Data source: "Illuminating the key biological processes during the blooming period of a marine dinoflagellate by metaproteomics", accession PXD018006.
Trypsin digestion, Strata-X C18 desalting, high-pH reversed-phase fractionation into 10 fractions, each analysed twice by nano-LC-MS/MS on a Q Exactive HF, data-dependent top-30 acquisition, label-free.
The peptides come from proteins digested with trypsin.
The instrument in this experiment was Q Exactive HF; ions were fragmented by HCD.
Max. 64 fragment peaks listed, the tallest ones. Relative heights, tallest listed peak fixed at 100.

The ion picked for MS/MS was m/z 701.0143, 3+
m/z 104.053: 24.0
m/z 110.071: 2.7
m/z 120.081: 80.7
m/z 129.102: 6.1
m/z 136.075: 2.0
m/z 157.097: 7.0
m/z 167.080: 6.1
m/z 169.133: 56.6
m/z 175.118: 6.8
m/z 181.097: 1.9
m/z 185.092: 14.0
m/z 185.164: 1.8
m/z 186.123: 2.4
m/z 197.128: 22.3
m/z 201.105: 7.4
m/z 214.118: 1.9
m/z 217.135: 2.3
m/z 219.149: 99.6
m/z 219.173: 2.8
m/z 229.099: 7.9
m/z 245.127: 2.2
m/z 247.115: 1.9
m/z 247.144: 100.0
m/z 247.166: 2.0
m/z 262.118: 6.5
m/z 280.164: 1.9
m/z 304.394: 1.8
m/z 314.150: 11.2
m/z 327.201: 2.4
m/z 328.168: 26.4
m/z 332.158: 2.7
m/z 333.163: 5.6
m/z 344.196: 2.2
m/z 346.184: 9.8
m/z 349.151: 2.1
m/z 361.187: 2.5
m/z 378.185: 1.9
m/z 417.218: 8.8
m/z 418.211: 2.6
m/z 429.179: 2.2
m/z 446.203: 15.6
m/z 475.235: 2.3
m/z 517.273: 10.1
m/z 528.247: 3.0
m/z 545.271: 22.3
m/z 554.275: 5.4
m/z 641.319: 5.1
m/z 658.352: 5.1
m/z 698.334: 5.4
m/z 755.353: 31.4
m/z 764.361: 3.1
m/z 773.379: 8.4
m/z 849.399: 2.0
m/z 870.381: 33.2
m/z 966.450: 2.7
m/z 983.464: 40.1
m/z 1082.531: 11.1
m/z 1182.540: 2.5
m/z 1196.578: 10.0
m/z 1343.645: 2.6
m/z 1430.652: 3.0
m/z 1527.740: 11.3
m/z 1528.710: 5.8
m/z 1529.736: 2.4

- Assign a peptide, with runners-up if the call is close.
  FVMPVPSFNVIN(deam)GGSHAGNR
Chance of being right: 0.99

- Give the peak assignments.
  b2 (247.14); a2 (219.15); immonium F (120.08); int(PV-28) (169.13); y10 (983.46); y9 (870.38); y8 (755.35); int(VMP) (328.17); immonium M (104.05); int(PV) (197.13); int(PSFNV) (545.27); int(PSFN) (446.20); int(PS) (185.09); y15 (1527.74); int(PSF-18) (314.15); y11 (1082.53); y12 (1196.58); y3 (346.18); y4 (417.22); int(MP) (229.10); int(MP-28) (201.11); int(PS-28) (157.10); y1 (175.12); int(FN) (262.12); int(PS-18) (167.08); y5 (554.28); y7 (698.33); y6 (641.32); int(PSFNVI) (658.35); y15^2+ (764.36); y14 (1430.65); y10-17 (966.45); int(PSF) (332.16); immonium H (110.07); y13 (1343.65); int(FNV) (361.19); int(NVI) (327.20); int(NV-28) (186.12); b15-18 (1529.74); b4 (475.24); int(SFN) (349.15); b3 (378.19); int(NV) (214.12)